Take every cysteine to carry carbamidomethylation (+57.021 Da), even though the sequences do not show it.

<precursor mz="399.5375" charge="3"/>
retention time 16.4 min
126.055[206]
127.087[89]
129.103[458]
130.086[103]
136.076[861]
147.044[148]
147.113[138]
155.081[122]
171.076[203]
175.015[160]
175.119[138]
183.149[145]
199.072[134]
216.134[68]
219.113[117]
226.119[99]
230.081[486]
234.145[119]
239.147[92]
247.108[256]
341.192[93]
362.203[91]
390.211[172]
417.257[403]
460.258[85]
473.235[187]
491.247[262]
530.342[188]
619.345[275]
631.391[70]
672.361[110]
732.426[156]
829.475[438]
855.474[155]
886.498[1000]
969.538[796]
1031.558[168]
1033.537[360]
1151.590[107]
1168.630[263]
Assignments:
* 127.09 = GP-CO internal
* 129.10 = y1-H2O+
* 130.09 = y1-NH3+
* 136.08 = immonium Y
* 147.11 = y1+
* 155.08 = GP internal
* 216.13 = y2-H2O+
* 234.15 = y2+
* 247.11 = b2-CH4SO+
* 362.20 = y3+
* 473.24 = y4-H2O+
* 491.25 = y4+
* 619.35 = y5+
* 732.43 = y6+
* 829.48 = y7+
* 886.50 = y8+
* 969.54 = y9-CH4SO+
* 1033.54 = y9+
Ranked matches:
#1 YM(+15.99)GPLKEQSK	secure
Formula: C52H85N13O17S; Monoisotopic mass: 1195.5907 Da; Cleavages seen: 9 of 9; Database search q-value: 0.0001; Source protein: High molecular weight rhoptry protein 3 (RhopH3, Q8I395); Precursor neutral mass: 1195.591 Da
Apparently also in the isolation window: ESPLHGTQNTINKR, 4+, precursor 399.46. Ions: y1+ 175.12, y3+ 417.26, y4+ 530.34, y5+ 631.39, y9+ 1031.56

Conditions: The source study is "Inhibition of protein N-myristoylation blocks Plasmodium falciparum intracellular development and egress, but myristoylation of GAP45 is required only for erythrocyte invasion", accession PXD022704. The sample material stems from Plasmodium falciparum 3D7. Recorded for this sample: strain: 3D7; material: schizont-stage parasites (saponin-lysed infected erythrocytes); treatment: vehicle (DMSO); time: 11 hours labelling, 34 to 45 hours post-invasion; medium: RPMI 1640 with Albumax II; extract: YnMyr-labelled proteins, neutravidin enriched. Peptides were produced with trypsin as the protease. MS/MS acquired on Q Exactive.